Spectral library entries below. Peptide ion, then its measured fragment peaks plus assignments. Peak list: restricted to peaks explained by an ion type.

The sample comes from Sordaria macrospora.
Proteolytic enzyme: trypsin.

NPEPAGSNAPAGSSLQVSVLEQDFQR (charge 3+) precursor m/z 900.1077
195.076	4	b2-NH3
200.139	1	QV-CO internal
201.123	2	SL internal
212.103	11	b2
226.119	5	PAG internal
228.133	1	QV internal
242.149	6	LQ internal
297.155	5	APAG internal
303.177	4	y2
313.153	2	a3
324.118	5	b3-NH3
329.182	4	SLQ internal
341.145	9	b3
416.214	1	SSLQ internal
450.245	18	y3
498.229	7	PAGSNA internal
509.235	3	b5
565.273	14	y4
653.288	1	b7
675.323	1	y5-H2O
676.300	3	y5-NH3
693.331	26	y5
749.322	1	b8-H2O
767.331	4	b8
820.356	3	b9-H2O
821.345	8	b9-NH3
822.373	53	y6
838.368	59	b9
918.436	3	y7-NH3
935.422	5	b10
935.457	81	y7
1006.467	13	b11
1034.524	31	y8
1063.488	18	b12
1103.542	3	y9-H2O
1104.522	4	y9-NH3
1121.554	100	y9
1150.505	9	b13
1203.589	1	y10-NH3
1219.532	24	b14-H2O
1237.545	9	b14
1332.620	13	b15-H2O
1333.601	4	b15-NH3
1348.689	13	y11
Assignment confidence: 0.95

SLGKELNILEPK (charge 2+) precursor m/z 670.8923
101.108	3	immonium K
102.055	3	immonium E
129.102	42	y1-H2O
130.086	8	y1-NH3
147.113	19	y1
173.128	40	a2
183.112	6	b2-H2O
186.123	32	GK internal
200.139	35	LN-CO internal
201.123	11	b2
226.154	17	y2-H2O
228.133	19	LN internal
244.165	100	y2
297.157	3	GKE-H2O internal
315.166	3	GKE internal
341.219	4	LNI internal
355.197	24	y3-H2O
357.178	3	ELN internal
373.207	7	y3
386.240	3	b4
428.251	4	b8²⁺
470.260	6	ELNI internal
486.291	8	y4
497.270	5	b5-H2O
515.281	9	b5
542.324	7	y9²⁺
570.835	22	y10²⁺
599.377	4	y5
627.376	3	y11²⁺
628.368	7	b6
661.886	3	precursor-H2O²⁺
713.415	12	y6
742.409	8	b7
826.504	23	y7
838.468	2	b8-NH3
855.494	14	b8
955.548	33	y8
968.573	7	b9
1080.584	2	b10-NH3
1083.637	4	y9
1097.621	19	b10
1140.659	26	y10
Assignment confidence: 0.99